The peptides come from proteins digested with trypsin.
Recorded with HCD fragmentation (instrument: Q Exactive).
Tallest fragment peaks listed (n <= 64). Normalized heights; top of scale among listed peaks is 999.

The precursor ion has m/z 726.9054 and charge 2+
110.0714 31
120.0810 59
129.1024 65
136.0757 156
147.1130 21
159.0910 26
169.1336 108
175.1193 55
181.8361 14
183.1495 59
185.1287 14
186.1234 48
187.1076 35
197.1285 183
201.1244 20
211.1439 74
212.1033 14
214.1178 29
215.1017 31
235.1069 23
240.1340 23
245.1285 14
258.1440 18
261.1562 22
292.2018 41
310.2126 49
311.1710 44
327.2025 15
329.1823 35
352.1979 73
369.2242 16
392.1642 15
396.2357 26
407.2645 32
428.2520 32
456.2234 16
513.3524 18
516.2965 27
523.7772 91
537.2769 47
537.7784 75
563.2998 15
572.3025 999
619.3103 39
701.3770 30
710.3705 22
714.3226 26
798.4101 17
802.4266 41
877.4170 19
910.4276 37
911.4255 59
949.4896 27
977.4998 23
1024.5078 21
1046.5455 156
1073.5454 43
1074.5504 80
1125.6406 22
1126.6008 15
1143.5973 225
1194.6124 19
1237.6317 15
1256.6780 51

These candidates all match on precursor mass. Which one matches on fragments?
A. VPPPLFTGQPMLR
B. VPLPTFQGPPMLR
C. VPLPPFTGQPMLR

C: VPLPPFTGQPMLR. Matched b and y ions stand at 7 for A, 10 for B and 13 for C.

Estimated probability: 99%
Fragment ions: imm. F (120.0810) | a2 (169.1336) | y1 (175.1193) | int(PL-CO) (183.1495) | b2 (197.1285) | int(PL) (211.1439) | int(PF) (245.1285) | b3-H2O (292.2018) | b3 (310.2126) | b4 (407.2645) | y4 (516.2965) | y9++ (523.7772) | y10-H2O++ (563.2998) | y10++ (572.3025) | y6 (701.3770) | y7 (802.4266) | y8 (949.4896) | y9 (1046.5455) | y10 (1143.5973) | y11 (1256.6780)